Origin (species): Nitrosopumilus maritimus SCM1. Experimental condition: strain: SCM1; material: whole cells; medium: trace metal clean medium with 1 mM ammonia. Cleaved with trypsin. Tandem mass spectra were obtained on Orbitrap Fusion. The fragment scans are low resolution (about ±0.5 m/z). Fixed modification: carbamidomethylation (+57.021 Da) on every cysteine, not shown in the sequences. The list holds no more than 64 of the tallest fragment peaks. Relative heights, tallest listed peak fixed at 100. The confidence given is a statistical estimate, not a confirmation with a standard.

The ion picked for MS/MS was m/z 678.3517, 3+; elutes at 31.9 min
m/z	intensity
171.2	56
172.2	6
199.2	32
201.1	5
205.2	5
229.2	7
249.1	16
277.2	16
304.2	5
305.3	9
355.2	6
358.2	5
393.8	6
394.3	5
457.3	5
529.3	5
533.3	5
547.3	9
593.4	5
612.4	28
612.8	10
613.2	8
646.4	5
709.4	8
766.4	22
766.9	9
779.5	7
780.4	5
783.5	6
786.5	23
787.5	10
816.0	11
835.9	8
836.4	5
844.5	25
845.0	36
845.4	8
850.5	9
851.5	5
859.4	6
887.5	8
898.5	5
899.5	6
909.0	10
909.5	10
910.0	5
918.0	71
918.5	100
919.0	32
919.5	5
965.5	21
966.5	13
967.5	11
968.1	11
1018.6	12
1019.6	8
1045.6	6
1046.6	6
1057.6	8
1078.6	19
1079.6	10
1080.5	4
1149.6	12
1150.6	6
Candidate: VVFGVNDEKFDHVLESAK
P(correct): 0.99
Runners-up: none
Modified residues: none
Elemental formula: C92H141N23O29
Precursor mass error: +3.3 ppm
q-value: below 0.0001
Protein match: pyruvate, phosphate dikinase (Nmar_0951, A9A2D6)
Protein positions: 145-162
Measured neutral mass: 2032.033 Da
Ion assignments: {"305.3": "y(3)", "547.3": "y(5)", "646.4": "y(6)", "783.5": "y(7)", "898.5": "y(8)", "1045.6": "y(9)", "709.4": "y(12) 2+", "816.0": "y(14) 2+", "844.5": "y(15) 2+", "918.0": "y(16) 2+", "612.4": "y(16) 3+", "199.2": "b(2)", "201.1": "y(2)-NH3", "529.3": "y(5)-H2O", "171.2": "a(2)", "766.4": "y(13) 2+ or y(7)-NH3"}